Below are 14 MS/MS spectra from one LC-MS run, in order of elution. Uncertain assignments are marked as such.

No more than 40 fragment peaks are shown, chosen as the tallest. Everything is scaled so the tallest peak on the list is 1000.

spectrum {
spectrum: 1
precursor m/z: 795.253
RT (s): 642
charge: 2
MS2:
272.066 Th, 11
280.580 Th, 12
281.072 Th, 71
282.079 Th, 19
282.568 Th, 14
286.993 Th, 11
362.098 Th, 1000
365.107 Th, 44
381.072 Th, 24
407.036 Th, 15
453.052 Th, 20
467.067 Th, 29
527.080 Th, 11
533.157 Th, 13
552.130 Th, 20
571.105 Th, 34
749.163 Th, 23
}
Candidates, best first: no reliable match

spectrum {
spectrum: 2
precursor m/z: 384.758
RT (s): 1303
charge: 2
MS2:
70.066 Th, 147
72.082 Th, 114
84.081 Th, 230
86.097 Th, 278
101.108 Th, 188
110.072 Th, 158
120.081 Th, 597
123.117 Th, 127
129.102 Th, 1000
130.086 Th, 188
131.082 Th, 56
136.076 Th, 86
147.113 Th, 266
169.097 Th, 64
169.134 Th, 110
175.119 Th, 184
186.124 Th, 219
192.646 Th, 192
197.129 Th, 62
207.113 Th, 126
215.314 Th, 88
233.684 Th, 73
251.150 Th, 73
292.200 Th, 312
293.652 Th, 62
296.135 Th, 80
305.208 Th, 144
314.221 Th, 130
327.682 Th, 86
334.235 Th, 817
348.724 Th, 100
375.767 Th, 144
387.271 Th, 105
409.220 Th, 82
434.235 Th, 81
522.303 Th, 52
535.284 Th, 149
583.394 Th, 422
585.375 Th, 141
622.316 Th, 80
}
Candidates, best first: none found

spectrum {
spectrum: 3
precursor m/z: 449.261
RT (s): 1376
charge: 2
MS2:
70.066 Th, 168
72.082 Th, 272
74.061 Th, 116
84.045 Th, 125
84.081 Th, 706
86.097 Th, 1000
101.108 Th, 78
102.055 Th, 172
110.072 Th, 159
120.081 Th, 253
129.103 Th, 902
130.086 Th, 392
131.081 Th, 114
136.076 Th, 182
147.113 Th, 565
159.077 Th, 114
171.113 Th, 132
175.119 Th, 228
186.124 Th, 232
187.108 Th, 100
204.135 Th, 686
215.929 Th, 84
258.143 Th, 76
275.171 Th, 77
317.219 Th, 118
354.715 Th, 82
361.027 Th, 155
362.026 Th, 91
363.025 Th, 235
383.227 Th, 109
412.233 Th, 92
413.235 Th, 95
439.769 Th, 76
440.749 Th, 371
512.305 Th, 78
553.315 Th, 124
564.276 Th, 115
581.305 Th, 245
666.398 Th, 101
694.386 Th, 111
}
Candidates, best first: {"TTHQLIGK": "50%"}
Peak assignments: a1 at 74.061, imm(Q-NH3) at 84.045, imm(K-NH3) at 84.081, imm(L/I) at 86.097, imm(K) at 101.108, imm(H) at 110.072, y1-H2O at 129.103, y1-NH3 at 130.086, y1 at 147.113, int. IG at 171.113, y2-H2O at 186.124, y2-NH3 at 187.108, y2 at 204.135, y3 at 317.219, prec-NH3^2 at 440.749, b5-NH3 at 564.276, b5 at 581.305, a6 at 666.398, b6 at 694.386

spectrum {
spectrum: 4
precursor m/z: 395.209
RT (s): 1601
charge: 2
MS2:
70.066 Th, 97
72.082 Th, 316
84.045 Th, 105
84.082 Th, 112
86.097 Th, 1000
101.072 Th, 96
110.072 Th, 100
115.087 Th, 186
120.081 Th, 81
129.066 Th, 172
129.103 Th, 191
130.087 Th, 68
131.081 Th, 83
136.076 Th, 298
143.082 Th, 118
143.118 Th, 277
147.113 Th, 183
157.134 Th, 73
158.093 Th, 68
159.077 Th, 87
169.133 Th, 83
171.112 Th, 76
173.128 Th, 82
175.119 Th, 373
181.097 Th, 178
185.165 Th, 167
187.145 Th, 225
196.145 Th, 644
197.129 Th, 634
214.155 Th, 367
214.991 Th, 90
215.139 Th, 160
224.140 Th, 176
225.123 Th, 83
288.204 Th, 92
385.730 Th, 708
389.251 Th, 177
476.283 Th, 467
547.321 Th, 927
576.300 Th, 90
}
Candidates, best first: not identified

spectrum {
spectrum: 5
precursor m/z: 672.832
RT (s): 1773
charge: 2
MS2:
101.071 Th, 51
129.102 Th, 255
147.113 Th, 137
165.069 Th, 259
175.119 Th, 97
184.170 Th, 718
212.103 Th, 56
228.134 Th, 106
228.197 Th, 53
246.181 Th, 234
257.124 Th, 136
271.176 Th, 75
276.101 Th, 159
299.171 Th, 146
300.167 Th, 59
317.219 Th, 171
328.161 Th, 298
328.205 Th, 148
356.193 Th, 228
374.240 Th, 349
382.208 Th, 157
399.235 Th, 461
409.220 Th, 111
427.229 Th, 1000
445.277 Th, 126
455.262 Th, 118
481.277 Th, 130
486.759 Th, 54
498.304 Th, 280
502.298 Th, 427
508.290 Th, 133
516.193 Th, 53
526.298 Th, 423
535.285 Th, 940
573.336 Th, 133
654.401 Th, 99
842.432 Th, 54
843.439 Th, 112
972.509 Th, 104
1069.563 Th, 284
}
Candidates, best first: {"M(ox)QPPTTPGSASVR": "50%"}
Peak assignments: imm(Q) at 101.071, y1 at 175.119, b2-CH4SO at 212.103, b2 at 276.101, y10^2 at 486.759, y11^2 at 535.285, y10 at 972.509, y11 at 1069.563

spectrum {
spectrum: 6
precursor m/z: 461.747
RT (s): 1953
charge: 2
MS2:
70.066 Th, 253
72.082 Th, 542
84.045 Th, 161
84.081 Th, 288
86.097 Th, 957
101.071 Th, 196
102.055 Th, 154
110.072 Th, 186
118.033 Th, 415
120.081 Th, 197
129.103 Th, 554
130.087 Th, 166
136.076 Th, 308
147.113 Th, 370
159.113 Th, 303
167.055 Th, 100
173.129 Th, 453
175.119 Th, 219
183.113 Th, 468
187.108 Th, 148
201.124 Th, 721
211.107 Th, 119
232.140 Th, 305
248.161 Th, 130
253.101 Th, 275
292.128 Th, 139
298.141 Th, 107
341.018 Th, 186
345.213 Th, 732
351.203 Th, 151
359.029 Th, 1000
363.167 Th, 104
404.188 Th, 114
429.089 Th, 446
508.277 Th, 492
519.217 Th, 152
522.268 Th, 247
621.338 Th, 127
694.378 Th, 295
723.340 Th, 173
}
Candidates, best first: {"EVSVYPTK": "95%"}
Peak assignments: imm(P) at 70.066, imm(V) at 72.082, imm(E-H2O) at 84.045, imm(K-NH3) at 84.081, a1 at 102.055, y1-H2O at 129.103, y1-NH3 at 130.087, imm(Y) at 136.076, y1 at 147.113, a2 at 201.124, b2-H2O at 211.107, y2 at 248.161, b3-H2O at 298.141, y3 at 345.213, y4 at 508.277, y6 at 694.378
Apparently also in the isolation window: VVHADVLQDGDGR/3 at m/z 460.90, with y1 at 175.119, y2 at 232.140, y4 at 404.188, y5 at 519.217, b5 at 522.268, b6 at 621.338

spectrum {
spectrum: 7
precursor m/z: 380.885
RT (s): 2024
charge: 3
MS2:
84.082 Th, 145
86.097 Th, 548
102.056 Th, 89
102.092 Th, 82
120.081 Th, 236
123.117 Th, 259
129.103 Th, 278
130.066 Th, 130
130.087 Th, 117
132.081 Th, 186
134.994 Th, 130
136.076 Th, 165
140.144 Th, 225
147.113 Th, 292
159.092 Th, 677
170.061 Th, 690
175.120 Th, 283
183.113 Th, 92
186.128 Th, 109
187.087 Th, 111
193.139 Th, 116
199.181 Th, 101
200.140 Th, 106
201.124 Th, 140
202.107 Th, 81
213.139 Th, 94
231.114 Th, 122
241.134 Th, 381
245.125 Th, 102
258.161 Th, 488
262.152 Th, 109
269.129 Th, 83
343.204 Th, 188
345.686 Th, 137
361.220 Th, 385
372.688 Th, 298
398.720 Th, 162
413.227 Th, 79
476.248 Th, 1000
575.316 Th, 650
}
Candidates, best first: {"TLHTLGGNSLK": "25%", "NLVEPLKDGR": "20%"}
Peak assignments for the leading candidate: imm(K-NH3) at 84.082, imm(L/I) at 86.097, y1-H2O at 129.103, y1-NH3 at 130.087, y1 at 147.113, y6 at 575.316

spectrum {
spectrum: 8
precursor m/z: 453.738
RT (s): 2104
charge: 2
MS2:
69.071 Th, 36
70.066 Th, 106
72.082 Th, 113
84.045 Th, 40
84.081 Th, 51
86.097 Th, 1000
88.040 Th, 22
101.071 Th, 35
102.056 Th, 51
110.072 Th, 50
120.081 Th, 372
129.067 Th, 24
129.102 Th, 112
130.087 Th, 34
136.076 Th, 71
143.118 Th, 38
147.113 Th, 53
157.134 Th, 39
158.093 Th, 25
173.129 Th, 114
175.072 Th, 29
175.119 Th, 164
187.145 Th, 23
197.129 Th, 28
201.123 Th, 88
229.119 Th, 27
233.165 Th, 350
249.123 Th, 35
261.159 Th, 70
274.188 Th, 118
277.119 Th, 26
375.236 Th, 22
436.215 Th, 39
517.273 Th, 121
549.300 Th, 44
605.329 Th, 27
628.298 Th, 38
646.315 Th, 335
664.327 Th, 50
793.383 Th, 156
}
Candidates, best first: {"IFENEVR": "85%"}
Peak assignments: imm(V) at 72.082, imm(E-H2O) at 84.045, imm(L/I) at 86.097, imm(E) at 102.056, imm(F) at 120.081, y1-NH3 at 158.093, y1 at 175.119, int. EV-CO at 201.123, int. EV at 229.119, a2 at 233.165, int. FE-CO at 249.123, b2 at 261.159, y2 at 274.188, int. FE at 277.119, y4 at 517.273, y5-H2O at 628.298, y5 at 646.315, y6 at 793.383

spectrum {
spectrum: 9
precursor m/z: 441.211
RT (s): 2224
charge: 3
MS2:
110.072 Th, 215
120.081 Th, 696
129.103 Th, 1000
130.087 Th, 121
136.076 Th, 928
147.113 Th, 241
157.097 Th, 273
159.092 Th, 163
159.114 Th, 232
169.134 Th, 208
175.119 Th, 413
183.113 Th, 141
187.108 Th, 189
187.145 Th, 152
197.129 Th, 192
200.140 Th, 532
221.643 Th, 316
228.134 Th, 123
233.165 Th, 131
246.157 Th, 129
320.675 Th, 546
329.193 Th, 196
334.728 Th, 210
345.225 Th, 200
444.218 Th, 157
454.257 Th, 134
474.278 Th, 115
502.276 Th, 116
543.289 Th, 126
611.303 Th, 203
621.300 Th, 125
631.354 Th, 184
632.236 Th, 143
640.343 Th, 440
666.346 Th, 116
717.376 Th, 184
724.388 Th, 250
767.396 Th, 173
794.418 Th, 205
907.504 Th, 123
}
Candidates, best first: unidentified

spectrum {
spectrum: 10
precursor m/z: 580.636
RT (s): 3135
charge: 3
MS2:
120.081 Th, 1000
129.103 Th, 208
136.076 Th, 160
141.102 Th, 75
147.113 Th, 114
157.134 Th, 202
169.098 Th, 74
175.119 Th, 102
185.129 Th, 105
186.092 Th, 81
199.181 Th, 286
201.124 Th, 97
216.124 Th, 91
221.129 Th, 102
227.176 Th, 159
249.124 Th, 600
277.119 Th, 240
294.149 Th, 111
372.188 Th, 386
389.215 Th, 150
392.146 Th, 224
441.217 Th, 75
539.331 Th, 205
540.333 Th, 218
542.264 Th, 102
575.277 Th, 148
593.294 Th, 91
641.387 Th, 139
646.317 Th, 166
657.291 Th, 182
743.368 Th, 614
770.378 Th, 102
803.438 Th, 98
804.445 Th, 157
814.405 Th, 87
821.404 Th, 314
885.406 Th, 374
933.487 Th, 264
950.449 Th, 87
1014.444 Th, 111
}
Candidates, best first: unknown
Several fragments fit a peptide of similar m/z: FEDIDTFM(ox)K/2 at m/z 581.26, with y1 at 147.113, b2 at 277.119, y2 at 294.149, b3 at 392.146, y3 at 441.217, y4 at 542.264, y5 at 657.291, y6 at 770.378, y7 at 885.406, y8 at 1014.444

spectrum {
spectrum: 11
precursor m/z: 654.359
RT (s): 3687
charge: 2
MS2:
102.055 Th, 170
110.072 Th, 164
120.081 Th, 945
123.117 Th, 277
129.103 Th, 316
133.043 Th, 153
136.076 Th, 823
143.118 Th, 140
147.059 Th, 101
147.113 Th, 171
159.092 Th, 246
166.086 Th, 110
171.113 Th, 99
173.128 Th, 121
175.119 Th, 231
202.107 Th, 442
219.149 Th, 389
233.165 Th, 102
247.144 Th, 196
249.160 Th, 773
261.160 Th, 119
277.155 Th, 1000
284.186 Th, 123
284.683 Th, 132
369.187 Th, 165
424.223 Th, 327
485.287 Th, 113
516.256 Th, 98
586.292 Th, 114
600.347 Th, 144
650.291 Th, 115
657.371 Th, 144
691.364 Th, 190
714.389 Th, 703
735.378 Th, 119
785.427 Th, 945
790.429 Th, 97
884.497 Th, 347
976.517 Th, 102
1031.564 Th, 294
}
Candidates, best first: no peptide assigned

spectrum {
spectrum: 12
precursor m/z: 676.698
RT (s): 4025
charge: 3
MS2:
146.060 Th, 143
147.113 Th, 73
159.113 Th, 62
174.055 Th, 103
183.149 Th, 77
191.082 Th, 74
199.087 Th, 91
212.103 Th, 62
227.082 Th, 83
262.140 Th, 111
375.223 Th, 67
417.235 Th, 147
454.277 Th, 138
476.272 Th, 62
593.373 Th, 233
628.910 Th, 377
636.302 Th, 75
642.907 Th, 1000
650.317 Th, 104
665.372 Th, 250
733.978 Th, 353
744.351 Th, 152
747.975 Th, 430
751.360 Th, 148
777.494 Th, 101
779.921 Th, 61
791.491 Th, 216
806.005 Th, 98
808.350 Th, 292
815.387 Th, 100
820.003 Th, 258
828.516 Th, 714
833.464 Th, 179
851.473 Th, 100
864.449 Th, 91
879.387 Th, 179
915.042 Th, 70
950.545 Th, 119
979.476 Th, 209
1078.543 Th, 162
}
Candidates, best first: not identified

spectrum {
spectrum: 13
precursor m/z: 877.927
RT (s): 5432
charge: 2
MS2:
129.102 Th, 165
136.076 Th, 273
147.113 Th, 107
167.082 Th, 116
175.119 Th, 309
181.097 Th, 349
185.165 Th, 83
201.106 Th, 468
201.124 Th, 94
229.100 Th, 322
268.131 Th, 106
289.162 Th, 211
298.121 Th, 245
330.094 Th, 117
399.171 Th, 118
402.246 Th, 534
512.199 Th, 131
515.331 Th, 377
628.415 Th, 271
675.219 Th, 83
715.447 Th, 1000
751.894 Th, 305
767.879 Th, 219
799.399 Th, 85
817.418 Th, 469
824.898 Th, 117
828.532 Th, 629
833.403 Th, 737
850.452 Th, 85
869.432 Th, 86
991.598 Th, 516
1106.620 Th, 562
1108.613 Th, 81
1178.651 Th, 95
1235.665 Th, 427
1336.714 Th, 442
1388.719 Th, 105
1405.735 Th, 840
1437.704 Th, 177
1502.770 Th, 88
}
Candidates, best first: unidentified

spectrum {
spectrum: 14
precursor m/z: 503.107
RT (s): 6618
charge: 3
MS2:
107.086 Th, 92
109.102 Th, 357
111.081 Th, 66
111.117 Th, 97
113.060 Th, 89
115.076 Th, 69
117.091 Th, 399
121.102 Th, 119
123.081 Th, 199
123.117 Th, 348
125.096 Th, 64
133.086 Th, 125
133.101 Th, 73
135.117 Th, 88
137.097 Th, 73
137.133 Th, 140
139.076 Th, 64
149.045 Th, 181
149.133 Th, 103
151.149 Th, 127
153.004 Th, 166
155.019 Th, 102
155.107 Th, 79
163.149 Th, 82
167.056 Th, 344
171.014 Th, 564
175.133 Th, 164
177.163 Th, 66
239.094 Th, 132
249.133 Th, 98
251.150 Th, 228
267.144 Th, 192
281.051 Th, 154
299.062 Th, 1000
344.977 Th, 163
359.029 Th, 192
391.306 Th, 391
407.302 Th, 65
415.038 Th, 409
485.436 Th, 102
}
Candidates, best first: unassigned

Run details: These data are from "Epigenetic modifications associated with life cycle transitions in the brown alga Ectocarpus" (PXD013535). Material from Ectocarpus siliculosus was analysed. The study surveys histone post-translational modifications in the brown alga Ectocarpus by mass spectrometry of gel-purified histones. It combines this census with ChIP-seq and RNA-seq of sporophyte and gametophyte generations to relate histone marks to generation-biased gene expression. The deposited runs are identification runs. Conditions of this sample: strain: Ec32; material: histones from isolated nuclei; extract: acid-extracted histones, SDS-PAGE gel band, protease digest. Digestion enzyme: trypsin. Instrument = Q Exactive HF-X; fragmentation = HCD.